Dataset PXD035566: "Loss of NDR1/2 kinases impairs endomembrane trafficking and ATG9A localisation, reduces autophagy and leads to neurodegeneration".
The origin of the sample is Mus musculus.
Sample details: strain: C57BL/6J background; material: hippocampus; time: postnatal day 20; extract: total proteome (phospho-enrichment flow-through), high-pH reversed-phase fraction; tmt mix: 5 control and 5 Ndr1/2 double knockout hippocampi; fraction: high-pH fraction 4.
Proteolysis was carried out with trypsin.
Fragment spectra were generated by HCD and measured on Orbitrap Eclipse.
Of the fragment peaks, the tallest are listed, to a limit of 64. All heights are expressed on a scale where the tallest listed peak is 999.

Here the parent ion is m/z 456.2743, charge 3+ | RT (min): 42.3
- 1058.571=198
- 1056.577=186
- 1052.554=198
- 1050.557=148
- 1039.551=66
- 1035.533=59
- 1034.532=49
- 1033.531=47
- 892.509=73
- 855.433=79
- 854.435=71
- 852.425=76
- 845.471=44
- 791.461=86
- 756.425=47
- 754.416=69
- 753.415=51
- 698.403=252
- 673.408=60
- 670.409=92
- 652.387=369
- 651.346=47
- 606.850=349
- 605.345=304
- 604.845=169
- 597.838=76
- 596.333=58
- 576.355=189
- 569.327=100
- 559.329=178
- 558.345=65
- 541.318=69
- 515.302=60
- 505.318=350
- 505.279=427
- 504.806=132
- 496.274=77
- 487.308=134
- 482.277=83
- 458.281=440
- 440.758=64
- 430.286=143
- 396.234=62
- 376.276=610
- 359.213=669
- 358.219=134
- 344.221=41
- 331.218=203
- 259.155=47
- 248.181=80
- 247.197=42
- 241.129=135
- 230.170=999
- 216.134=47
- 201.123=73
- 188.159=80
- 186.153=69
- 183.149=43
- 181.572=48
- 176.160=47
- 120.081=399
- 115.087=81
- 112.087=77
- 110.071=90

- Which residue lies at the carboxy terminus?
  That is lysine (K).

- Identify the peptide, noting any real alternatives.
  (tmt)-EVTRFEK(tmt) 99%

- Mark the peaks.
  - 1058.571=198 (unknown)
- 1056.577=186 (unknown)
- 1052.554=198 (unknown)
- 1050.557=148 (unknown)
- 1039.551=66 (unknown)
- 1035.533=59 (unknown)
- 1034.532=49 (unknown)
- 1033.531=47 (unknown)
- 892.509=73 (y(5)-NH3)
- 855.433=79 (unknown)
- 854.435=71 (unknown)
- 852.425=76 (unknown)
- 845.471=44 (b(5)-NH3)
- 791.461=86 (y(4)-NH3)
- 756.425=47 (unknown)
- 754.416=69 (unknown)
- 753.415=51 (unknown)
- 698.403=252 (b(4)-NH3)
- 673.408=60 (unknown)
- 670.409=92 (unknown)
- 652.387=369 (y(3))
- 651.346=47 (unknown)
- 606.850=349 (unknown)
- 605.345=304 (unknown)
- 604.845=169 (unknown)
- 597.838=76 (unknown)
- 596.333=58 (unknown)
- 576.355=189 (unknown)
- 569.327=100 (unknown)
- 559.329=178 (b(3))
- 558.345=65 (unknown)
- 541.318=69 (b(3)-H2O)
- 515.302=60 (unknown)
- 505.318=350 (y(2))
- 505.279=427 (unknown)
- 504.806=132 (y(6)^2)
- 496.274=77 (b(6)^2)
- 487.308=134 (y(2)-H2O)
- 482.277=83 (unknown)
- 458.281=440 (b(2))
- 440.758=64 (unknown)
- 430.286=143 (a(2))
- 396.234=62 (y(4)-NH3^2)
- 376.276=610 (y(1))
- 359.213=669 (b(1))
- 358.219=134 (b(4)^2)
- 344.221=41 (unknown)
- 331.218=203 (a(1))
- 259.155=47 (unknown)
- 248.181=80 (unknown)
- 247.197=42 (unknown)
- 241.129=135 (unknown)
- 230.170=999 (intact tag)
- 216.134=47 (unknown)
- 201.123=73 (int. VT)
- 188.159=80 (unknown)
- 186.153=69 (unknown)
- 183.149=43 (unknown)
- 181.572=48 (unknown)
- 176.160=47 (unknown)
- 120.081=399 (imm(F))
- 115.087=81 (unknown)
- 112.087=77 (imm(R-NH3))
- 110.071=90 (unknown)